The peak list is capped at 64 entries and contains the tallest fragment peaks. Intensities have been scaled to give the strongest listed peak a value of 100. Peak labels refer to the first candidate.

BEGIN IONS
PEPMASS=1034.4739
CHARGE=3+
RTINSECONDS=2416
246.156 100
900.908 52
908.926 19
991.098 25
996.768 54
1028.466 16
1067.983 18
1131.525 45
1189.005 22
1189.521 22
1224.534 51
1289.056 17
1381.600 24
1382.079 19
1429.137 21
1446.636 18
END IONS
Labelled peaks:
m/z 246.156: y2
m/z 908.926: y17^2
m/z 996.768: y29^3
m/z 1028.466: precursor-H2O^3
m/z 1131.525: y22^2
m/z 1189.005: y23^2
m/z 1224.534: y24^2
m/z 1289.056: y25^2
m/z 1381.600: y27^2
Call: LPEGQEADGATSEASSSGWQRPEDAIADAR (uncertain)
Observed mass: 3100.400 Da

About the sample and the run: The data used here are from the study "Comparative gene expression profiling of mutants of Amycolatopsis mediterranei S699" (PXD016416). The sample comes from Amycolatopsis mediterranei S699. Proteins were cut into peptides with trypsin. MS/MS acquired on Q Exactive.